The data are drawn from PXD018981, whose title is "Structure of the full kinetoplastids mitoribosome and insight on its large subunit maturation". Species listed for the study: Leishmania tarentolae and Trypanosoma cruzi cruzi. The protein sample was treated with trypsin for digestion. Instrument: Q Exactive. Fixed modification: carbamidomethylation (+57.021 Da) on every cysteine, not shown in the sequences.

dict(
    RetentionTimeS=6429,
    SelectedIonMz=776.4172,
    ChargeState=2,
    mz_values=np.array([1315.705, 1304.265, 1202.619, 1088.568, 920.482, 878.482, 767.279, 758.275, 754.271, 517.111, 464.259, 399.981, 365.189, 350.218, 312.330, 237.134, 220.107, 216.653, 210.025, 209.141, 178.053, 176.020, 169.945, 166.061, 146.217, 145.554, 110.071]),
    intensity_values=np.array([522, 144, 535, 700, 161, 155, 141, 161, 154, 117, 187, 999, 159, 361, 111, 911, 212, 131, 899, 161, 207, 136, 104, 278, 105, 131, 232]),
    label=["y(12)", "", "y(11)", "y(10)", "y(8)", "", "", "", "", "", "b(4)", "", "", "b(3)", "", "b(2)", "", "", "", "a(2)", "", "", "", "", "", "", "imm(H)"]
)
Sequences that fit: {"VHLNPASFVESVPR": "probable"}
PTMs: none
Precursor error: -0.4 ppm
Matched intensity: 46%
Cleavages seen: 4 of 13
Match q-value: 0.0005
Precursor neutral mass: 1550.820 Da
Stretches of unproven order: V1-H2, P5-A6, S7-R14